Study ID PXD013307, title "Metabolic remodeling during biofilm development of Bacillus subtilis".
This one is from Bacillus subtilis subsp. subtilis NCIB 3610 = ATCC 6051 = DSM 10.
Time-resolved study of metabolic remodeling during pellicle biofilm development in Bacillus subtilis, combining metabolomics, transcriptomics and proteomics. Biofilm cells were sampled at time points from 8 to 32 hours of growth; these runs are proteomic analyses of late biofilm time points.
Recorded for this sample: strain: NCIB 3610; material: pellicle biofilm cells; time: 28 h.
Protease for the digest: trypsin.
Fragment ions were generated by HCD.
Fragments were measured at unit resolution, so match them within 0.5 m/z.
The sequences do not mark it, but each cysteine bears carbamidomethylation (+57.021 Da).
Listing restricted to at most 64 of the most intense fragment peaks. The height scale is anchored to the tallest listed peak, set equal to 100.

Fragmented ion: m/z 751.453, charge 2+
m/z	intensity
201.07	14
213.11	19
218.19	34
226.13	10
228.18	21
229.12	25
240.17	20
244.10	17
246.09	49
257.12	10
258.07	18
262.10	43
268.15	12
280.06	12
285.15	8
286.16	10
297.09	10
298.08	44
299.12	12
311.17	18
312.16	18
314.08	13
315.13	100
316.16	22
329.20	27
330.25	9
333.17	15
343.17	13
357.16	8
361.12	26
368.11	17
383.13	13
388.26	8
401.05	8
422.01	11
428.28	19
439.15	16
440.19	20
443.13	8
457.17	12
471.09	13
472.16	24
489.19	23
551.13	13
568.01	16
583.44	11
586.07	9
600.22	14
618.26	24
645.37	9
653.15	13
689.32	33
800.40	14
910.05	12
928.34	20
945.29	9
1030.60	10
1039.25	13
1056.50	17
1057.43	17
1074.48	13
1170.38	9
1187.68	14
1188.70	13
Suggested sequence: VITSATSNGALVLKK, very likely, 90%
Mods: none | Molecular formula: C66H120N18O21 | Intensity explained: 13% | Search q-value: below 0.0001
What each peak is:
- 472.16: b5
- 213.11: b2
- 314.08: b3
- 383.13: b4-H2O
- 422.01: y8++
- 583.44: y5-NH3
- 257.12: y2-H2O
- 1030.60: y10
- 286.16: a3
- 645.37: y13++
- 401.05: b4
- 388.26: y3